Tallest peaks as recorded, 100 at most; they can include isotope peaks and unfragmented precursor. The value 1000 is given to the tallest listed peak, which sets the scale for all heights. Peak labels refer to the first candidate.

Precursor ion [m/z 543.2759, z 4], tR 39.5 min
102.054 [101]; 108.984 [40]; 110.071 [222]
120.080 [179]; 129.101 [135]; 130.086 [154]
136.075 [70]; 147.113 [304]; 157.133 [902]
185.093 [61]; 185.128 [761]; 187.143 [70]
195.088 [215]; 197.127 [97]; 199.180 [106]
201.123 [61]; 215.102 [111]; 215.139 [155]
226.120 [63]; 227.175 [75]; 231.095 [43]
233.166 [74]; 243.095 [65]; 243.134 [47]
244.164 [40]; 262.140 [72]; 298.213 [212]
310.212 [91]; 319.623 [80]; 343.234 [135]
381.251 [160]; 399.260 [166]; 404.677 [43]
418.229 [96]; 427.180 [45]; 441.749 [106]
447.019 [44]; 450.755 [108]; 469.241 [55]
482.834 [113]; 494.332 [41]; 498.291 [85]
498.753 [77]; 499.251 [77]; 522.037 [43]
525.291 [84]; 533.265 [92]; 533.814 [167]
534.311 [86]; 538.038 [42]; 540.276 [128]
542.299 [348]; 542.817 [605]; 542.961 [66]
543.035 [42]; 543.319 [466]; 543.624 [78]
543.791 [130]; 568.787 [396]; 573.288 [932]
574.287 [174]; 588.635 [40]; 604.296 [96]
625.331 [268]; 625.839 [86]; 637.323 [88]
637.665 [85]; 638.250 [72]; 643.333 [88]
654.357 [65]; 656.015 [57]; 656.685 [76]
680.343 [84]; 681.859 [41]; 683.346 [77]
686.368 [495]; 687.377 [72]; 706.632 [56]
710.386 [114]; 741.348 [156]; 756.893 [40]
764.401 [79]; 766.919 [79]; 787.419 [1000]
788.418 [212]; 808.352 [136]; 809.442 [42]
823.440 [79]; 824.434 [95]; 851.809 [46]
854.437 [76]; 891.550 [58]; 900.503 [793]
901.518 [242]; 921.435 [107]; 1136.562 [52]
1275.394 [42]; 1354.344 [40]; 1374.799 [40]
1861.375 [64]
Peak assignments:
y1+ 147.113
y2+ 262.140
y4+ 418.229
y5+ 533.265
y6+ 604.296
y7+ 741.348
y8+ 854.437
y10++ 540.276
y11+ 1136.562
y11++ 568.787
y12++ 625.331
y13++ 681.859
y14++ 710.386
y15++ 766.919
y18+++ 643.333
b2+ 243.095
b5+ 638.250
b5++ 319.623
b7+ 808.352
b7++ 404.677
b8+ 921.435
y1-H2O+ 129.101
y1-NH3+ 130.086
a2+ 215.102
int. ILGP 381.251
imm. E 102.054
imm. H 110.071
y12++ M+1 625.839
Hits:
  [+42.0106]-AEEEHLGILGPQLHADVGDK (0.99)
Mods: acetylation on the N-terminus; Theoretical neutral mass: 2169.0702 Da; Backbone bonds with an ion: 14 of 19; Protein match: Ceruloplasmin (CP, P00450); Protein positions: 800-819; Species: Homo sapiens; Residues whose order the peaks leave open: A1-E2, E3-H5, P11-Q12, V17-G18

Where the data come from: Biological source: Homo sapiens. The protease here was trypsin. MS/MS fragmentation: HCD.